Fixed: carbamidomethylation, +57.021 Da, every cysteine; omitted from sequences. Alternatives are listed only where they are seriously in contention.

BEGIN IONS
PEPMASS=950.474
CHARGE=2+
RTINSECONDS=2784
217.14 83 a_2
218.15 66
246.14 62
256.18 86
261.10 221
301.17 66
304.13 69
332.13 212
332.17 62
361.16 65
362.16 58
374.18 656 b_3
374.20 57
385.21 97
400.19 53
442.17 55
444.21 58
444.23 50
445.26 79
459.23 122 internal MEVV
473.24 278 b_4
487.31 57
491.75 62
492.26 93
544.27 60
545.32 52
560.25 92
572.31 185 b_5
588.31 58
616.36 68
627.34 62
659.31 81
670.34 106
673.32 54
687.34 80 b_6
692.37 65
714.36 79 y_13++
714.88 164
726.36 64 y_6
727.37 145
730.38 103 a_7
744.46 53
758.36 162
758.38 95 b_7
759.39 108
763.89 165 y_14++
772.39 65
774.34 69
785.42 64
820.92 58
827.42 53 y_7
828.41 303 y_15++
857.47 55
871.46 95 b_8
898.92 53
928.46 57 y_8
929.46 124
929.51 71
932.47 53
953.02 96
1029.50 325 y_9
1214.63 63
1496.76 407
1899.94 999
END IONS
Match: IMEVVDAITTTAQSHQR
Probability: 99%
Elemental formula: C79H134N24O28S | Theoretical neutral mass: 1898.9520 Da | Explained intensity: 35% | Bonds covered: 10 of 16 | Order not fixed by the main ion series: I1-M2, A12-R17

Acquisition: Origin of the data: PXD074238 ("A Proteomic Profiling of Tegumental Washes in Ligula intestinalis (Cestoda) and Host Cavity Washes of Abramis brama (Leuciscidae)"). Recorded for this sample: extract: PBS wash with protease inhibitors. The proteins had been digested by trypsin. Run on timsTOF Pro.